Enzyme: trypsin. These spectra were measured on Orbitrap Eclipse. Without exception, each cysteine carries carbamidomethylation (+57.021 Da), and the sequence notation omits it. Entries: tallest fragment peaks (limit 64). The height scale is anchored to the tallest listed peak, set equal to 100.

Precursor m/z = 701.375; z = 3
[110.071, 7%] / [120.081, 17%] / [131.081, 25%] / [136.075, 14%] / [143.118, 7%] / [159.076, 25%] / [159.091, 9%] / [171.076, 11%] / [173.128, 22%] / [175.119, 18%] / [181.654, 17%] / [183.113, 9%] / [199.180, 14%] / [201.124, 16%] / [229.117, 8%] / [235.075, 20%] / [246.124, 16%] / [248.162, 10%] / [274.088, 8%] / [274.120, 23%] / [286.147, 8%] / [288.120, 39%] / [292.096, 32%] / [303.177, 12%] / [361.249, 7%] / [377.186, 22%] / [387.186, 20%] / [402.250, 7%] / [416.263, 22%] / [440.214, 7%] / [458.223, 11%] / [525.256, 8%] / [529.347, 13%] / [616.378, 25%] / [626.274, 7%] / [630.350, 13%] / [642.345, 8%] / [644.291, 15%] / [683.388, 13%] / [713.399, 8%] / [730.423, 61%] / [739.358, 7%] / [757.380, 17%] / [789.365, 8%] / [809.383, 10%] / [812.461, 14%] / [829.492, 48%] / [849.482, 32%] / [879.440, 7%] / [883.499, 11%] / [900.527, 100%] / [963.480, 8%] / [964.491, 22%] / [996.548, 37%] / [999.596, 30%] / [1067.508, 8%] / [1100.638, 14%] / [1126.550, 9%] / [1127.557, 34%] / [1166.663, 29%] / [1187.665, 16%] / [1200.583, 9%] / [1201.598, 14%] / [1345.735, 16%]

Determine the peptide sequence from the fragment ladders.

Precursor m/z 701.375 at 3+ works out to 2101.103 Da neutral mass.

y-ion series, C-terminus onward, starting at 19.018 (water plus a proton):
y1 175.119: +156.101 = R
y2 303.177: +128.058 = Q
y3 416.263: +113.086 = L/I
y4 529.347: +113.084 = L/I
y5 616.378: +87.031 = S
y6 730.423: +114.045 = N
y7 829.492: +99.069 = V
y8 900.527: +71.035 = A
y9 999.596: +99.069 = V
y10 1100.638: +101.042 = T
y11 1187.665: +87.027 = S
y13 1345.735: +158.070 = a mass that would fit A + S, or G + T
Gap between the last y ion and the whole peptide (MH+): 756.38 = a gap of unknown composition

b series from the N-terminal end, starting value H+ (1.007):
b2 159.076: +158.069 = a mass that would fit A + S, or G + T
b3 288.120: +129.044 = E
b4 387.186: +99.066 = V
b5 458.223: +71.037 = A
b ion 644.291: +186.068 = a mass that would fit W, or A + D, or E + G
b ion 757.380: +113.089 = L/I

From these steps alone: (158.069 Da)EVA(186.068 Da)L(158.070 Da)STVAVNSLLQR. L stands for leucine or isoleucine, which have the same mass.

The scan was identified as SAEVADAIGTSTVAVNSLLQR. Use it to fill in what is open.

158.069 = SA (calculated 158.069)
186.068 = DA (calculated 186.064)
158.070 = GT (calculated 158.069)
Peptide mass: 2101.102 Da (calculated).

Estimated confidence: 0.99
Interpreted peaks: 131.08 a2 | 159.08 b2 | 173.13 internal TV-CO | 175.12 y1 | 183.11 internal TV-H2O | 201.12 internal TV | 229.12 internal EV | 286.15 y2-NH3 | 288.12 b3 | 303.18 y2 | 387.19 b4 | 416.26 y3 | 440.21 b5-H2O | 458.22 b5 | 529.35 y4 | 616.38 y5 | 626.27 b7-H2O | 644.29 b7 | 713.40 y6-NH3 | 730.42 y6 | 739.36 b8-H2O | 757.38 b8 | 812.46 y7-NH3 | 829.49 y7 | 883.50 y8-NH3 | 900.53 y8 | 999.60 y9 | 1100.64 y10 | 1187.67 y11 | 1345.74 y13
Another precursor seems to contribute: SM[Oxidation]GLFGNGFLLTK, 2+, precursor 700.87. Ions: 235.08 b2 | 248.16 y2 | 292.10 b3 | 849.48 y8 | 996.55 y9 | 1166.66 y11